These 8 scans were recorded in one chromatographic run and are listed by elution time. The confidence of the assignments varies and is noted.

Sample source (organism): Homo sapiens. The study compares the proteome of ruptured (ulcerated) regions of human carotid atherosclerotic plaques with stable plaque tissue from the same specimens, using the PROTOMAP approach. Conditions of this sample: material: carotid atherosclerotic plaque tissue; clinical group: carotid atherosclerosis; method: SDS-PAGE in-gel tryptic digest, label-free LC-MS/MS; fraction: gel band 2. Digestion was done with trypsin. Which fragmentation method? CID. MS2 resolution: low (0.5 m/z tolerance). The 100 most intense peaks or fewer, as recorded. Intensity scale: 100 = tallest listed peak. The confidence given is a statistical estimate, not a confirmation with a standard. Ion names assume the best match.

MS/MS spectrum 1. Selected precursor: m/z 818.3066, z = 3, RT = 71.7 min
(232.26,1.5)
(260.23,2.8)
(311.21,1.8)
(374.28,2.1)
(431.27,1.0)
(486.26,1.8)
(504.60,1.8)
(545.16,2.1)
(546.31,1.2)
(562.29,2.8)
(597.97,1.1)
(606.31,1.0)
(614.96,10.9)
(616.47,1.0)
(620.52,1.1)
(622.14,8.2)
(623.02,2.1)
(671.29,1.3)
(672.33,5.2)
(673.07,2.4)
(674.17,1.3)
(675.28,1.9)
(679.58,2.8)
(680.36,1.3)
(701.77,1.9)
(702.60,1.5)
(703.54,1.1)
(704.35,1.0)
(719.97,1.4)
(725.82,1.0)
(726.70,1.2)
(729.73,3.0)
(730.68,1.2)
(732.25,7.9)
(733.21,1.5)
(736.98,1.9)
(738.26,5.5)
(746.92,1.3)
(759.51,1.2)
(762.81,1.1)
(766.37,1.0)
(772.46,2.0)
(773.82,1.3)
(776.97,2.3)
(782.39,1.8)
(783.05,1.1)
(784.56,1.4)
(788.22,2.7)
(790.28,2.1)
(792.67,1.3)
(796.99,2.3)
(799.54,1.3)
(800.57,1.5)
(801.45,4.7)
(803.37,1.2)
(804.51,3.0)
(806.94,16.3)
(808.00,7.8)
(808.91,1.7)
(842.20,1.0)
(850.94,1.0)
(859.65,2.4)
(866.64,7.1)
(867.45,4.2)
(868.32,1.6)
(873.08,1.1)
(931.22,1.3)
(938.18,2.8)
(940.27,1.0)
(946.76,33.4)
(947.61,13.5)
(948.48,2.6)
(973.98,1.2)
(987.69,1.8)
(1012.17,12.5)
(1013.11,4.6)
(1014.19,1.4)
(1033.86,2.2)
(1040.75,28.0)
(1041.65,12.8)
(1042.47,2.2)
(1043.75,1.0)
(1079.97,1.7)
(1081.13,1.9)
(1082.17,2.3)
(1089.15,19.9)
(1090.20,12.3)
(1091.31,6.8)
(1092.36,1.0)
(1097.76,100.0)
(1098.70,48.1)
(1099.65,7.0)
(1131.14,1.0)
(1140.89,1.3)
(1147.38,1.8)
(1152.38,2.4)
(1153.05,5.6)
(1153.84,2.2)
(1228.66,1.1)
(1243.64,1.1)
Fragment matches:
m/z 614.96: y10++
m/z 672.33: y11++ +D
m/z 729.73: y12++ +D
m/z 946.76: y15++ +C[+57.0215]VC[+71.0371]
m/z 1012.17: y16++ +M
m/z 1040.75: y17++ +G
m/z 1097.76: y18++ +N
m/z 260.23: b2 +C[+57.0215]V
m/z 374.28: b3 +N
m/z 562.29: b5 +GM
Best candidate: C[+57.0215]VNGMC[+57.0215]VC[+71.0371]DDGYTGEDC[+57.0215]RDR
Probability correct: 75%
Precursor neutral mass: 2451.898 Da

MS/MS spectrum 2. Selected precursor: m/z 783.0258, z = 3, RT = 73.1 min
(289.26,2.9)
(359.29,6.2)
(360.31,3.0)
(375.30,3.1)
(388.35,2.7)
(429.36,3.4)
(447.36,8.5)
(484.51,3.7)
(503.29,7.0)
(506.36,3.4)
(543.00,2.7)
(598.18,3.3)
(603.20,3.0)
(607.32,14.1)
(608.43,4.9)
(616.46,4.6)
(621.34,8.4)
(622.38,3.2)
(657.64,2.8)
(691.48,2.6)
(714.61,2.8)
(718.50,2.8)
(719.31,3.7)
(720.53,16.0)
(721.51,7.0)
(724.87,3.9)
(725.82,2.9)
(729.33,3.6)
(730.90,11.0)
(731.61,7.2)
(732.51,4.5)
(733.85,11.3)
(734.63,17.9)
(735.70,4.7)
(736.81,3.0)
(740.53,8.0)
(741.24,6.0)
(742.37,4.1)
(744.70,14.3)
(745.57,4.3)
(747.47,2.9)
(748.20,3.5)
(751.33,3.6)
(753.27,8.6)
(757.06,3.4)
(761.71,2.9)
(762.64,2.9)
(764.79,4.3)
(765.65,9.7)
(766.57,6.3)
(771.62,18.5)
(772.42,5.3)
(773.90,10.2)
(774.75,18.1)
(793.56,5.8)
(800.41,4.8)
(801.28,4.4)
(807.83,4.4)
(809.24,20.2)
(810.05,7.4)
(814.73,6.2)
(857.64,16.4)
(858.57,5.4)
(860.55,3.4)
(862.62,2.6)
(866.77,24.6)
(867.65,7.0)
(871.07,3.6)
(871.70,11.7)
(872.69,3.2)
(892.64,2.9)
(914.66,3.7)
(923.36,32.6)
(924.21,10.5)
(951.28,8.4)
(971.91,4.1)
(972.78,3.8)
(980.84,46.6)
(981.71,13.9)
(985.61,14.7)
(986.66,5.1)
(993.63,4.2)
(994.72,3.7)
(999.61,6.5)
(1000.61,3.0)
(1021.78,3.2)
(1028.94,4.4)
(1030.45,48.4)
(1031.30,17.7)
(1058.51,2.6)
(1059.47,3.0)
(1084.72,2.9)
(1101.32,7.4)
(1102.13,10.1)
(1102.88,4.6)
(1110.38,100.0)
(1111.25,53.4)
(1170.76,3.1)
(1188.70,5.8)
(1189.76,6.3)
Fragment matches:
m/z 447.36: y4
m/z 607.32: y5 +C[+57.0215]
m/z 720.53: y6 +L
m/z 857.64: y7 +H
m/z 985.61: y8 +Q
m/z 1084.72: y9 +V
m/z 744.70: y12++ +C[+71.0371]TQ
m/z 809.24: y13++ +E
m/z 866.77: y14++ +D
m/z 923.36: y15++ +I
m/z 980.84: y16++ +D
m/z 1030.45: y17++ +V
m/z 1110.38: y18++ +C[+57.0215]
m/z 740.53: y18+++
m/z 289.26: b2 +KC[+57.0215]
m/z 388.35: b3 +V
m/z 503.29: b4 +D
m/z 616.46: b5 +I
m/z 731.61: b6 +D
m/z 860.55: b7 +E
m/z 951.28: b15++
m/z 608.43: y5 isotope
m/z 721.51: y6 isotope
m/z 732.51: b6 isotope
m/z 858.57: y7 isotope
m/z 986.66: y8 isotope
Best candidate: KC[+57.0215]VDIDEC[+71.0371]TQVQHLC[+57.0215]SQGR
Probability correct: 85%
Mods: carbamidomethylation on C2, propionamide on C8 and carbamidomethylation on C15
Formula: C93H155N31O34S3
Calculated monoisotopic mass: 2346.0515 Da
Precursor mass error: +1.7 ppm
Precursor neutral mass: 2346.056 Da

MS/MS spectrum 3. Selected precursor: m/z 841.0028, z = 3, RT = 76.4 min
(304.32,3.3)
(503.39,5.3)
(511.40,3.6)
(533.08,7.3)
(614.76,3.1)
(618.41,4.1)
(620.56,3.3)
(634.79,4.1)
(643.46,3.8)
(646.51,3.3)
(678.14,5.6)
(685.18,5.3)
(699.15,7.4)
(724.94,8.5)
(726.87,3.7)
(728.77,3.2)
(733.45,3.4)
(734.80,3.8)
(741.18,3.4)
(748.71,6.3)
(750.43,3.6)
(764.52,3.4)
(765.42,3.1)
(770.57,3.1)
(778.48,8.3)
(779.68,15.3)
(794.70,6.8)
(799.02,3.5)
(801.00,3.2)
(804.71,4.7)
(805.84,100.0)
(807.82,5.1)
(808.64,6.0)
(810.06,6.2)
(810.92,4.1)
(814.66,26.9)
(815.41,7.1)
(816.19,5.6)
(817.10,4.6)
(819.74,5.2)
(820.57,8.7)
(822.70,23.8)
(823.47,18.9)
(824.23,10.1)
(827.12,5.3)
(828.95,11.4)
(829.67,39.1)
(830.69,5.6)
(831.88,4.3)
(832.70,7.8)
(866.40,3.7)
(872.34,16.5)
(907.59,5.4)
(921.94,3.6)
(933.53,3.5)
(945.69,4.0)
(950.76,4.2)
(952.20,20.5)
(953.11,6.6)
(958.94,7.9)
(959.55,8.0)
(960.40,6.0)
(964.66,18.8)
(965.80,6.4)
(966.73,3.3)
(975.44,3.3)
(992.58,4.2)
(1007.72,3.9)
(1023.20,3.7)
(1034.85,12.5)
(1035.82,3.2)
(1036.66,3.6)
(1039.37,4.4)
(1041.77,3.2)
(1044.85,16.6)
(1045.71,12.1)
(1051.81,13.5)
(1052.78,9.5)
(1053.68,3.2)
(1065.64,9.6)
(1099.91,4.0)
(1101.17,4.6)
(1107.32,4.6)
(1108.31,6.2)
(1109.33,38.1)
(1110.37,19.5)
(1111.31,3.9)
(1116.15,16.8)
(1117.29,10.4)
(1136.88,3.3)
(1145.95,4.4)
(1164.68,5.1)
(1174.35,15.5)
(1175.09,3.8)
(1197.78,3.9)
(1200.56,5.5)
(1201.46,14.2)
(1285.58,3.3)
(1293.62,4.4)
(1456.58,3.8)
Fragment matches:
m/z 503.39: y4
m/z 778.48: y6 +DC[+57.0215]
m/z 964.66: y8 +GE
m/z 1065.64: y9 +T
m/z 614.76: y10++ +Y
m/z 1285.58: y11 +G
m/z 643.46: y11++
m/z 1107.32: b9
m/z 1456.58: b12 +EGY
m/z 779.68: b13++ +T
m/z 872.34: b15++ +GE
m/z 1044.85: b18-H2O++ or b18-NH3++
m/z 1174.35: y20++ or b20++
m/z 965.80: y8 isotope
Best candidate: C[+71.0371]VNGQC[+57.0215]VC[+57.0215]DEGYTGEDC[+57.0215]SQLR
Probability correct: 80%
Precursor neutral mass: 2519.987 Da

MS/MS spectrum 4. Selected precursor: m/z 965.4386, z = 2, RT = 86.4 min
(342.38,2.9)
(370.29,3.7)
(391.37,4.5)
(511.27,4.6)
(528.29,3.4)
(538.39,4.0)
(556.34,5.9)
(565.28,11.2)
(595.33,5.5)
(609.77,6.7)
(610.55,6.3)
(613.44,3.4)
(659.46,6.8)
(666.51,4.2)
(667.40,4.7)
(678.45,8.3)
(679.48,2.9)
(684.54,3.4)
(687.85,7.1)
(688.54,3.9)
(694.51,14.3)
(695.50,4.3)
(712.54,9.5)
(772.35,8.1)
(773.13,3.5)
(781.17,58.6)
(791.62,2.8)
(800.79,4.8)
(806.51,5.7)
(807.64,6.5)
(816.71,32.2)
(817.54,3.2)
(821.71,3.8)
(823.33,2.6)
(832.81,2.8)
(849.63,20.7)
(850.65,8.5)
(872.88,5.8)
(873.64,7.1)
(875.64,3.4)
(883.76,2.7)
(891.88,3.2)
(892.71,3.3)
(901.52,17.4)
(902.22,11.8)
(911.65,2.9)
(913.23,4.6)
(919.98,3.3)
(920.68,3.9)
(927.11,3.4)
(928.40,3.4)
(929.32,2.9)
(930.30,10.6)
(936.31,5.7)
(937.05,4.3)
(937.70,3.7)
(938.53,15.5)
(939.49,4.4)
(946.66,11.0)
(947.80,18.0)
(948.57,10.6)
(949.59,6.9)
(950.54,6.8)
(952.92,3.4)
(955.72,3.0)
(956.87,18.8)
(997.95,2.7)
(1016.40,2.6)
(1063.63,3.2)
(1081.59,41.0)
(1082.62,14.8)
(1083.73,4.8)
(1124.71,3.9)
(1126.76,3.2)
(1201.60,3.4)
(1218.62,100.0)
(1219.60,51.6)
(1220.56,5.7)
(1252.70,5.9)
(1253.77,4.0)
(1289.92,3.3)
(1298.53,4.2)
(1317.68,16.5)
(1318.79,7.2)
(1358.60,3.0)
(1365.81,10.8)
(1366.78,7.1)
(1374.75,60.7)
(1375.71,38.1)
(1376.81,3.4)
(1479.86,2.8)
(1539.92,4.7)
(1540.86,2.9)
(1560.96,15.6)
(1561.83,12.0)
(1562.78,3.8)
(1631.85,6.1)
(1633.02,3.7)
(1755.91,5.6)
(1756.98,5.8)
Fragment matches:
m/z 391.37: y3 +SER
m/z 565.28: y4 +C[+71.0371]
m/z 678.45: y5 +L
m/z 806.51: y6 +Q
m/z 1081.59: y8 +DC[+57.0215]
m/z 1218.62: y9 +H
m/z 1317.68: y10 +V
m/z 659.46: y10++
m/z 1374.75: y11 +G
m/z 1560.96: y12 +W
m/z 781.17: y12++
m/z 1631.85: y13 +A
m/z 816.71: y13++
m/z 901.52: y15++ +GL
m/z 937.05: y16++ +A
m/z 370.29: b5
m/z 556.34: b6 +W
m/z 613.44: b7 +G
m/z 712.54: b8 +V
m/z 849.63: b9 +H
m/z 1124.71: b11 +DC[+57.0215]
m/z 1252.70: b12 +Q
m/z 1365.81: b13 +L
m/z 1539.92: b14 +C[+71.0371]
m/z 1755.91: b16 +SE
m/z 1063.63: y8-H2O
m/z 1201.60: y9-NH3
m/z 538.39: b6-H2O
m/z 694.51: b8-H2O
m/z 946.66: b10-H2O
m/z 342.38: a5
m/z 684.54: a8
m/z 956.87: precursor-H2O++
m/z 679.48: y5 isotope
m/z 695.50: b8-H2O isotope
m/z 850.65: b9 isotope
m/z 1082.62: y8 isotope
m/z 1219.60: y9 isotope
m/z 1253.77: b12 isotope
m/z 1318.79: y10 isotope
m/z 1366.78: b13 isotope
m/z 1375.71: y11 isotope
m/z 1540.86: b14 isotope
m/z 1561.83: y12 isotope
m/z 1633.02: y13 isotope
m/z 1756.98: b16 isotope
Best candidate: GAGLAWGVHDC[+57.0215]QLC[+71.0371]SER
Probability correct: 90%
Mods: carbamidomethylation on C11 and propionamide on C14
Formula: C80H124N26O26S2
Calculated monoisotopic mass: 1928.8622 Da
Precursor mass error: +0.3 ppm
Precursor neutral mass: 1928.863 Da

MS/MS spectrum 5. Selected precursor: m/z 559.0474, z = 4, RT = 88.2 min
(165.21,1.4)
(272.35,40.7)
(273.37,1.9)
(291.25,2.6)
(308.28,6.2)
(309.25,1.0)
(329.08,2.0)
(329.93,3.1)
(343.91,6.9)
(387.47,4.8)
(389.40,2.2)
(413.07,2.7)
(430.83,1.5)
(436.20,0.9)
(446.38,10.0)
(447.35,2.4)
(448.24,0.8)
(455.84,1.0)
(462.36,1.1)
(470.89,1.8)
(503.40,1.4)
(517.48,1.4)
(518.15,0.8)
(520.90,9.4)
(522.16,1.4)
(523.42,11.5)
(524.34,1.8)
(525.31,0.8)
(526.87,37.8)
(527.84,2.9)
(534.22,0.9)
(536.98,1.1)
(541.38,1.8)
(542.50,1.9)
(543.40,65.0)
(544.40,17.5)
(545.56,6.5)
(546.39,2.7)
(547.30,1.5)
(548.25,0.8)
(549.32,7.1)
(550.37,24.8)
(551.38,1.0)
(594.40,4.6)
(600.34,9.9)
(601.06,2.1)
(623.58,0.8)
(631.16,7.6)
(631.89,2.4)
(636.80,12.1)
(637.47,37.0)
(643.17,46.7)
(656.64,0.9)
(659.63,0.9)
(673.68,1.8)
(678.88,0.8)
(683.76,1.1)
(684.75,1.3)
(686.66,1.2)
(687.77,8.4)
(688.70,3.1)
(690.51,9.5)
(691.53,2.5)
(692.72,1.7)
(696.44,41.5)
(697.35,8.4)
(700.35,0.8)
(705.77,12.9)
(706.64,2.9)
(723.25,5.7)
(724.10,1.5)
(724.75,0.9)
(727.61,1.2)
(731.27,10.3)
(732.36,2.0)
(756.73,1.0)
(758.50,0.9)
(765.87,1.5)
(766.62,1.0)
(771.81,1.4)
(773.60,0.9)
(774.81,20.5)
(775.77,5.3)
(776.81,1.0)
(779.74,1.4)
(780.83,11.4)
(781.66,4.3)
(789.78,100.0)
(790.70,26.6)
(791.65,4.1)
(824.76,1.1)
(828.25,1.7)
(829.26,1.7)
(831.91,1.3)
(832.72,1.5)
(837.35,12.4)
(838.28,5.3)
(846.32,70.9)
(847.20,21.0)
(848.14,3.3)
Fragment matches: nothing assigned
Best candidate: unidentified
Precursor neutral mass: 2232.160 Da

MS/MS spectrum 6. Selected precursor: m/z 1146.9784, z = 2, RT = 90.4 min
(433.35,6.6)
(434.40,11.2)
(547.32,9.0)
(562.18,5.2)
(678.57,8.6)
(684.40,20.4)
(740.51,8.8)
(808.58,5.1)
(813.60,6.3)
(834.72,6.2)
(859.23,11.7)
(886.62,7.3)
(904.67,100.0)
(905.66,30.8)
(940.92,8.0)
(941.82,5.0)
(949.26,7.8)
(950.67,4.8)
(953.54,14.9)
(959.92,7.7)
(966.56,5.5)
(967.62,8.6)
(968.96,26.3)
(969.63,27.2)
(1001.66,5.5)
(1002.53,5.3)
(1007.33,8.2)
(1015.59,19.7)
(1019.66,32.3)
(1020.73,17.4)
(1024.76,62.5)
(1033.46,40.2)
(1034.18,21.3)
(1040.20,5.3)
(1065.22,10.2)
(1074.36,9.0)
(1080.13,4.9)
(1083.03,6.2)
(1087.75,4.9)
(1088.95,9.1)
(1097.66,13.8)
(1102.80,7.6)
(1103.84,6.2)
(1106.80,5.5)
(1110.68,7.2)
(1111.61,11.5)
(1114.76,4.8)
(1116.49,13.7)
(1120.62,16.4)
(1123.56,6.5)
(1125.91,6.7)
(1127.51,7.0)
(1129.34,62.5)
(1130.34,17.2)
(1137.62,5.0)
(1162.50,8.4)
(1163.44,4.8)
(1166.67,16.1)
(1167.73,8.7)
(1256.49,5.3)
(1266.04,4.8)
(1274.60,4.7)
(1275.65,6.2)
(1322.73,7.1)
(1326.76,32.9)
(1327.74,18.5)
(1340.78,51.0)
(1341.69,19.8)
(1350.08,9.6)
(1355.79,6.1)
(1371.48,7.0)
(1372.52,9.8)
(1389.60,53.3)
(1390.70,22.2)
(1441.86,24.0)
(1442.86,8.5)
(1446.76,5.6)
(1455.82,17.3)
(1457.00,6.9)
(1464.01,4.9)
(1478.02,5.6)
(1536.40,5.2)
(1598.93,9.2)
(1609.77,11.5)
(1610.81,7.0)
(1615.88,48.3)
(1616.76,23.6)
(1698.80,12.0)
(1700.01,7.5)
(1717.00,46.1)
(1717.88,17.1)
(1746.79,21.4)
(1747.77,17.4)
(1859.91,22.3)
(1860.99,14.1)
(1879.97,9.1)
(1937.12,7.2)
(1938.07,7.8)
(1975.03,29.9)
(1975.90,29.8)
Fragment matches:
m/z 434.40: y4
m/z 547.32: y5 +L
m/z 684.40: y6 +H
m/z 904.67: y8 +GY
m/z 1019.66: y9 +D
m/z 1166.67: y10 +F
m/z 1326.76: y11 +C[+57.0215]
m/z 1441.86: y12 +D
m/z 1615.88: y13 +C[+71.0371]
m/z 808.58: y13++
m/z 1717.00: y14 +T
m/z 859.23: y14++
m/z 1879.97: y15 +Y
m/z 1937.12: y16 +G
m/z 968.96: y16++
m/z 1033.46: y17++ +E
m/z 1097.66: y18++ +Q
m/z 678.57: b6
m/z 967.62: b8 +C[+71.0371]D
m/z 1127.51: b9 +C[+57.0215]
m/z 1274.60: b10 +F
m/z 1389.60: b11 +D
m/z 1446.76: b12 +G
m/z 1609.77: b13 +Y
m/z 1746.79: b14 +H
m/z 1859.91: b15 +L
m/z 1975.03: b16 +D
m/z 1074.36: b18++ +TA
m/z 886.62: y8-H2O
m/z 1001.66: y9-H2O
m/z 1698.80: y14-H2O
m/z 1024.76: y17-H2O++
m/z 950.67: b8-NH3
m/z 1110.68: b9-NH3
m/z 1256.49: b10-H2O
m/z 1372.52: b11-NH3
m/z 905.66: y8 isotope
m/z 1020.73: y9 isotope
m/z 1167.73: y10 isotope
m/z 1327.74: y11 isotope
m/z 1390.70: b11 isotope
m/z 1442.86: y12 isotope
m/z 1610.81: b13 isotope
m/z 1616.76: y13 isotope
m/z 1717.88: y14 isotope
m/z 1747.77: b14 isotope
m/z 1860.99: b15 isotope
m/z 1938.07: y16 isotope
m/z 1975.90: b16 isotope
Best candidate: VQEGYTC[+71.0371]DC[+57.0215]FDGYHLDTAK
Probability correct: 90%
Mods: propionamide on C7 and carbamidomethylation on C9
Formula: C98H141N25O35S2
Calculated monoisotopic mass: 2291.9463 Da
Precursor mass error: -1.8 ppm
Precursor neutral mass: 2291.942 Da

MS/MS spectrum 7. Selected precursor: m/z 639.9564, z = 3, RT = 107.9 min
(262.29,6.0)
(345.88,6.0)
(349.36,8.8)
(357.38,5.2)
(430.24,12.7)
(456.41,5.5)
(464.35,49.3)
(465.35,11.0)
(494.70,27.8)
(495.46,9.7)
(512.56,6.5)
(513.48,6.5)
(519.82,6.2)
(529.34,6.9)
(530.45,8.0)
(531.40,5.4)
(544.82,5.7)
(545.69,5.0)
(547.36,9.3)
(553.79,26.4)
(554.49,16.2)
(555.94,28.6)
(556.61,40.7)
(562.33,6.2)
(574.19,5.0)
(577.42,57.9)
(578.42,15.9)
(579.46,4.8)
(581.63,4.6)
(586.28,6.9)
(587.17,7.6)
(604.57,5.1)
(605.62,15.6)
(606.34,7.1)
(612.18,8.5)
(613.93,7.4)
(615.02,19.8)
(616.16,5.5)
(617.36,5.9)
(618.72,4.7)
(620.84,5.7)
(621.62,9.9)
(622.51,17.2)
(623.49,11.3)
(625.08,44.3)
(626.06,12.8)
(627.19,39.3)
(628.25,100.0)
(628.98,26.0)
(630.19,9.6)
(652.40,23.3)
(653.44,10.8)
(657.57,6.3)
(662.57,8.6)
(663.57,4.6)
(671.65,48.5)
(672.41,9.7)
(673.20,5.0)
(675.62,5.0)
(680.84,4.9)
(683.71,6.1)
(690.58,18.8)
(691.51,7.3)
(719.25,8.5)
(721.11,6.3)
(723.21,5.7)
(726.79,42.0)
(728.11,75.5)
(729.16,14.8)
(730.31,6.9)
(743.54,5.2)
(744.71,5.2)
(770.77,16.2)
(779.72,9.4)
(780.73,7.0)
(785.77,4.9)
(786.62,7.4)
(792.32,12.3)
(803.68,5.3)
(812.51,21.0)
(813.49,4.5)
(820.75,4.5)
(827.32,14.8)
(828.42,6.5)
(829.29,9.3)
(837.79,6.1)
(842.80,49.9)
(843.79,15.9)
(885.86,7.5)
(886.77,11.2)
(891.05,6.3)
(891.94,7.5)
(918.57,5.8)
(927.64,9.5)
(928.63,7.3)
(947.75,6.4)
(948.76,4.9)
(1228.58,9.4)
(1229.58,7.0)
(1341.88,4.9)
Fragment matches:
m/z 262.29: y2 +SR
m/z 349.36: y3 +S
m/z 464.35: y4 +D
m/z 577.42: y5 +L
m/z 553.79: y10++
m/z 770.77: y13++ +C[+57.0215]VC[+71.0371]
m/z 812.51: b7
m/z 1228.58: b11
m/z 615.02: b11++
m/z 1341.88: b12 +L
m/z 671.65: b12++
m/z 728.11: b13++ +L
m/z 829.29: b15++ +DS
m/z 662.57: b12-H2O++
m/z 719.25: b13-H2O++
m/z 690.58: y6 or y12++
m/z 465.35: y4 isotope
m/z 578.42: y5 isotope
m/z 813.49: b7 isotope
m/z 1229.58: b11 isotope
Best candidate: GGYTC[+57.0215]VC[+71.0371]PDGFLLDSSR
Probability correct: 30%
Precursor neutral mass: 1916.847 Da

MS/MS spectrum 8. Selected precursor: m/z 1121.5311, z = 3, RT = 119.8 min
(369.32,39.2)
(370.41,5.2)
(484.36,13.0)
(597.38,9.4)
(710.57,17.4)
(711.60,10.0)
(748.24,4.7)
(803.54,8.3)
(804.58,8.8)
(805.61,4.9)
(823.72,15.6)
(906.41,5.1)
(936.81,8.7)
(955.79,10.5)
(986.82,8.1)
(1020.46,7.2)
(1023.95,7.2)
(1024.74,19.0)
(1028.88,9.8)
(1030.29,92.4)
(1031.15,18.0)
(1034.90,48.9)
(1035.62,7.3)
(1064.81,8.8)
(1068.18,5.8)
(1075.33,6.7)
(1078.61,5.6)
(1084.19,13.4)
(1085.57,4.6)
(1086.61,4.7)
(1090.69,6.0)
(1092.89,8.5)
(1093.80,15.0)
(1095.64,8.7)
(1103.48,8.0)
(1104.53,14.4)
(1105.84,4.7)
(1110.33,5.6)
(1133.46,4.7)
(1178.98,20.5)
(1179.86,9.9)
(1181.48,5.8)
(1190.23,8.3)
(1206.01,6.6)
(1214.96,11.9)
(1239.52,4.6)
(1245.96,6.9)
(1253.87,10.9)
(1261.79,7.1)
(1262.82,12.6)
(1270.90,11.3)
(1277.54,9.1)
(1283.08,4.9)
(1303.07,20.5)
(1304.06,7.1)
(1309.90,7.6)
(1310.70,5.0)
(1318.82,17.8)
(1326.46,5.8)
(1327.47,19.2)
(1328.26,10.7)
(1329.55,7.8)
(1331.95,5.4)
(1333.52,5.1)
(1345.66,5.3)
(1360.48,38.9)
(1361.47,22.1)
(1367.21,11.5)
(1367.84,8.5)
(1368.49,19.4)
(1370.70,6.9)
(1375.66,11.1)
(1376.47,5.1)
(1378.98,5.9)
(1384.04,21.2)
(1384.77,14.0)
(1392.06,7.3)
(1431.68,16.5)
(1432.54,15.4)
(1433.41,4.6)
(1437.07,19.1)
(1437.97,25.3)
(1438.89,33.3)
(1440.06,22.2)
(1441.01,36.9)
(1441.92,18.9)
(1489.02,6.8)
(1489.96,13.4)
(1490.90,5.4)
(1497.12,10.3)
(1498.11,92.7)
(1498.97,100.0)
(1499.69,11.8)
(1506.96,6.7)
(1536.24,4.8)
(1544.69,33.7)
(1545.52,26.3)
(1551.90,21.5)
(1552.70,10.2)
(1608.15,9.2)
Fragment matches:
m/z 369.32: y3 +PPR
m/z 484.36: y4 +D
m/z 597.38: y5 +L
m/z 710.57: y6 +L
m/z 823.72: y7 +L
m/z 936.81: y8 +L
m/z 1064.81: y9 +Q
m/z 1178.98: y10 +N
m/z 1392.06: y12 +NV
m/z 1506.96: y13 +D
m/z 1608.15: y14 +T
m/z 1103.48: y19++
m/z 1190.23: y20++ +C[+71.0371]
m/z 1333.52: y23++ +ASQ
m/z 986.82: b17++
m/z 1270.90: b22++
m/z 1327.47: b23++ +L
m/z 1384.04: b24++ +L
m/z 1498.11: b26++ +LD
m/z 1084.19: b19-H2O++
m/z 1261.79: b22-H2O++
m/z 1034.90: y18++ or y27+++
m/z 370.41: y3 isotope
m/z 711.60: y6 isotope
m/z 1179.86: y10 isotope
Best candidate: C[+57.0215]TPPIEASQC[+71.0371]HEAEMTDNVNQLLLLDPPR
Probability correct: 80%
Precursor neutral mass: 3361.571 Da